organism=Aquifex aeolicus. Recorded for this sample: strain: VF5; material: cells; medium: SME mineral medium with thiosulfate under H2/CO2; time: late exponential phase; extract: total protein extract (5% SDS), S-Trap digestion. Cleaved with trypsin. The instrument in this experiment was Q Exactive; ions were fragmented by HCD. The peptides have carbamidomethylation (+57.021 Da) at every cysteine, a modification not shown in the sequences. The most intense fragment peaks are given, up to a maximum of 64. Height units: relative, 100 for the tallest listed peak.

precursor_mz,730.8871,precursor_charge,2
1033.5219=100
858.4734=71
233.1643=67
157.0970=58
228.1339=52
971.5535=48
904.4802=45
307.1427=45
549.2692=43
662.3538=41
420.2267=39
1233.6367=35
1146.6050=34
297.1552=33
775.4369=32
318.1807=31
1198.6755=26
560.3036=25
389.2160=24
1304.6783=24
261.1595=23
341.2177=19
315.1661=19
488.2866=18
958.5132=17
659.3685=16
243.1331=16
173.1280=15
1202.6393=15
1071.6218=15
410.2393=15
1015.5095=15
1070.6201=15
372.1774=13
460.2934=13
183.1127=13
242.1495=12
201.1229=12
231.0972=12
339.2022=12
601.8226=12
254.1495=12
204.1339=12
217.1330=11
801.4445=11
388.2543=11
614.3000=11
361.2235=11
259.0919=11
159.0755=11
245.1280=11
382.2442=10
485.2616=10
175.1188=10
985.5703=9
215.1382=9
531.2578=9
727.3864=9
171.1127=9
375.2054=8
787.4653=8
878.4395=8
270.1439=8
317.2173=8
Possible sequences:
1. GVASIEELLELCK	99%
Elemental formula: C63H109N15O22S | Calculated monoisotopic mass: 1459.7592 Da | Backbone bonds with an ion: 10 of 12 | Stretches of unproven order: G1-V2, C12-K13
Fragment assignments:
ion	m/z
y2	307.1427
y3	420.2267
y4	549.2692
y5	662.3538
y6	775.4369
y7	904.4802
y8	1033.5219
y9	1146.6050
y10	1233.6367
y11	1304.6783
b2	157.0970
b3	228.1339
b4	315.1661
y4-H2O	531.2578
y8-H2O	1015.5095
b4-H2O	297.1552
b5-H2O	410.2393
int(AS)	159.0755
int(VA)	171.1127
int(SI-CO)	173.1280
int(SI-H2O)	183.1127
int(SI)	201.1229
int(IE-CO)	215.1382
int(EE-CO)	231.0972
int(IE)	243.1331
int(EE)	259.0919
int(IEE)	372.1774
int(IEEL)	485.2616
Looks chimeric with: FIGAVLGAAVGDALGK [z=2] - y2 204.1339, b2 261.1595, y3 317.2173, b3 318.1807, y4 388.2543, b4 389.2160, b5 488.2866, y6 560.3036, y7 659.3685, y9 801.4445, y11 971.5535, y12 1070.6201, y14 1198.6755